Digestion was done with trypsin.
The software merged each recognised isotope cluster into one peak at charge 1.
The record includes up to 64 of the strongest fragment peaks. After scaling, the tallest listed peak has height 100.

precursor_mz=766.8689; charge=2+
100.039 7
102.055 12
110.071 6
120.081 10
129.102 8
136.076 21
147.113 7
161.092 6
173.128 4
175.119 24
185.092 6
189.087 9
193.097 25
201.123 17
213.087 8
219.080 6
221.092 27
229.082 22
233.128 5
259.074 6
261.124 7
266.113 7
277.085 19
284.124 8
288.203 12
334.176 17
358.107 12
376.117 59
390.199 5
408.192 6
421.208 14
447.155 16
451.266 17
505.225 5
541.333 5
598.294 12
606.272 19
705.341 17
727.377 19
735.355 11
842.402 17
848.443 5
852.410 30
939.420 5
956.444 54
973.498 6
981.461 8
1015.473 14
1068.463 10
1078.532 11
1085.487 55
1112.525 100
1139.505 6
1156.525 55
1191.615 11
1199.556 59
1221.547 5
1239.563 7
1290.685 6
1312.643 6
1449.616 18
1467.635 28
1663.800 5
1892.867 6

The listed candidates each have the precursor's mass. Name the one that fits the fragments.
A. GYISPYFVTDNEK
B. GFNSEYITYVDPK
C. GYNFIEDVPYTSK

A, GYISPYFVTDNEK. How many b and y ions match? 13 for A, 1 for B and 3 for C.

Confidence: very strong, 99%
Assigned peaks:
1112.525: y9
1199.556: y10
852.410: y7
221.092: b2
193.097: a2
136.076: imm. Y
606.272: y5
334.176: b3
705.341: y6
1015.473: y8
421.208: b4
102.055: imm. E
120.081: imm. F
129.102: y1-H2O
147.113: y1
1239.563: b11-H2O
408.192: internal-PYF
1312.643: y11
505.225: y4
390.199: y3